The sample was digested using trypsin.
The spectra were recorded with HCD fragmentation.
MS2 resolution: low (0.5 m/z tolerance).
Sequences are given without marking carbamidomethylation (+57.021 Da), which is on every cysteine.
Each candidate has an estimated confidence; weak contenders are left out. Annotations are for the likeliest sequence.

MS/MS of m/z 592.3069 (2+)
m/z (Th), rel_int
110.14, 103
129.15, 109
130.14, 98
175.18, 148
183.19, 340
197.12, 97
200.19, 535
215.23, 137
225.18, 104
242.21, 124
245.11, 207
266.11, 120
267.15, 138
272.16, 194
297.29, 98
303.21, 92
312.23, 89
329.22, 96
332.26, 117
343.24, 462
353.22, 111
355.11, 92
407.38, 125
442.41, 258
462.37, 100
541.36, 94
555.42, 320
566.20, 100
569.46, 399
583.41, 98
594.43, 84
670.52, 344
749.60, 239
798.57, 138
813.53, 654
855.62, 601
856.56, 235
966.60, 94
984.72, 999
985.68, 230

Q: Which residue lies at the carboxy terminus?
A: Arginine (R)

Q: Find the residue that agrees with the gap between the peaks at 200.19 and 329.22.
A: Here the gap is 129.03, a match for glutamate (E) with its residue mass of 129.04.

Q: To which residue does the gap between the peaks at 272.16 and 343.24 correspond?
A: The observed gap, 71.08, agrees with the residue mass of alanine (A), 71.04.

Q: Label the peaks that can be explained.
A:
- 175.18: y1 +R
- 272.16: y2 +P
- 343.24: y3 +A
- 442.41: y4 +V
- 555.42: y5 +I
- 670.52: y6 +D
- 798.57: y7 +Q
- 855.62: y8 +G
- 984.72: y9 +E
- 200.19: b2 +AQ
- 329.22: b3 +E
- 966.60: y9-H2O
- 183.19: b2-NH3
- 312.23: b3-NH3
- 583.41: prec-H2O^2+
- 856.56: y8 isotope
- 985.68: y9 isotope

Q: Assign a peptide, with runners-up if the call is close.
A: AQEGQDIVAPR
Estimated confidence: very strong, 99%